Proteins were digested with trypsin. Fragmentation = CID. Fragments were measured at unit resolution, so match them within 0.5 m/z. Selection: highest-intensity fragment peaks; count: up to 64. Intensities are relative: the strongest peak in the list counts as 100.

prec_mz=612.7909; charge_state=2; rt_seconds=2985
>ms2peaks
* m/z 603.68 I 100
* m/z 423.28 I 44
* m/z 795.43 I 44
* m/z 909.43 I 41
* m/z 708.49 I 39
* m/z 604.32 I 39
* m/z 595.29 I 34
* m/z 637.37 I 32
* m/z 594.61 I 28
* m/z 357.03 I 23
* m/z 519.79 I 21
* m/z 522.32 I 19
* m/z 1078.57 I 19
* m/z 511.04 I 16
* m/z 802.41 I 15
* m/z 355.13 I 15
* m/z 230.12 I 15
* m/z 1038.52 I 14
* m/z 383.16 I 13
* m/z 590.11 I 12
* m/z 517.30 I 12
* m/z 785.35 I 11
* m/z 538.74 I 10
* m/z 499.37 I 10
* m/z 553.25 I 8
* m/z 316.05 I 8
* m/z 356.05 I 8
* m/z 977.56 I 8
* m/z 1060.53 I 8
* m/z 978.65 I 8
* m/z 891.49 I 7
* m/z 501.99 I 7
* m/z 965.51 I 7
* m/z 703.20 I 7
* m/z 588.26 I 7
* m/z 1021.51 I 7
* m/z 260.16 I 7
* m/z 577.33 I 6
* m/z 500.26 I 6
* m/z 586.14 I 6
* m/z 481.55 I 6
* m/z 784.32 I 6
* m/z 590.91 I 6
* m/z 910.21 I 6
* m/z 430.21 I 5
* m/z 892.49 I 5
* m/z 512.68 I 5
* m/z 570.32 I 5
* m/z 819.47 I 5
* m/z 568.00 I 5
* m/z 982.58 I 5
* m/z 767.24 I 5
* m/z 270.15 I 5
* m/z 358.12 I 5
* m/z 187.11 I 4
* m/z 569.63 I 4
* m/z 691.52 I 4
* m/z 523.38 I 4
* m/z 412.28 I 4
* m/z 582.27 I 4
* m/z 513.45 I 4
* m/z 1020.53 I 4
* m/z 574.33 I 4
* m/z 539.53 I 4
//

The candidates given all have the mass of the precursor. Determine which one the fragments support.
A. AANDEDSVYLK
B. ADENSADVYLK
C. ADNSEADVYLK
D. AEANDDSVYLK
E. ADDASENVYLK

Option B, ADENSADVYLK. b and y ions with a match: 8 for A, 20 for B, 16 for C, 9 for D and 12 for E.

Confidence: 0.99
Annotation: 187.11 b2 | 260.16 y2 | 316.05 b3 | 355.13 y6++ | 412.28 b4-H2O | 423.28 y3 | 430.21 b4 | 517.30 b5 | 519.79 y9++ | 522.32 y4 | 523.38 y4 isotope | 570.32 b6-H2O | 577.33 y10++ | 588.26 b6 | 603.68 precursor-H2O++ | 637.37 y5 | 703.20 b7 | 708.49 y6 | 784.32 b8-H2O | 785.35 b8-NH3 | 795.43 y7 | 802.41 b8 | 891.49 y8-H2O | 909.43 y8 | 965.51 b9 | 1020.53 y9-H2O | 1021.51 y9-NH3 | 1038.52 y9 | 1060.53 b10-H2O | 1078.57 b10